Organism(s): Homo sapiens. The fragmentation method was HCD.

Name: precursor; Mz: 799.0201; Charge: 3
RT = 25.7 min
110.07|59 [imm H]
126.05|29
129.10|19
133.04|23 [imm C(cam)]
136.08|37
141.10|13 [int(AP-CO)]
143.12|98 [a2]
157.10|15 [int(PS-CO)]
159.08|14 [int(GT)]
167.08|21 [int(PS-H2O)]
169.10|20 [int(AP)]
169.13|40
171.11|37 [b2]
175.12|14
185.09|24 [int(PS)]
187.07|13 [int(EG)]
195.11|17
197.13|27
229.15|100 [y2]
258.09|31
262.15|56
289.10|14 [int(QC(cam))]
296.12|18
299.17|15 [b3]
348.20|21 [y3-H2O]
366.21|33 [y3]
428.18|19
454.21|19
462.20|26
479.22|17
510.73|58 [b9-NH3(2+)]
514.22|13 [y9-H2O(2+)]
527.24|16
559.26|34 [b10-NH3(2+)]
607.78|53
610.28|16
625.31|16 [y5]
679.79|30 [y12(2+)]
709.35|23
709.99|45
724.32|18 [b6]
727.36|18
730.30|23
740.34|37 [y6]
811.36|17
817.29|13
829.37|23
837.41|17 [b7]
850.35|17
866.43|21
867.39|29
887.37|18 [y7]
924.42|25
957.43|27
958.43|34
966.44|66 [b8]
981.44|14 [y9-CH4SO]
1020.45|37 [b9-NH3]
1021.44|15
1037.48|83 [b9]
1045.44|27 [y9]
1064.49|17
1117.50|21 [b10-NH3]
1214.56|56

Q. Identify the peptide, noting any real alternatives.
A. AVQC(cam)QHLEAPSEGTM(ox)DC(cam)VHPL
ID confidence: 0.99
Other contenders: none in contention

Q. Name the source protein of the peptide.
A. P-selectin (SELP, P16109), residues 321 to 341.

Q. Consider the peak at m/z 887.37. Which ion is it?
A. The annotation at m/z 887.37 is y7, which stands for the last 7 residues (MDCVHPL), charge 1+.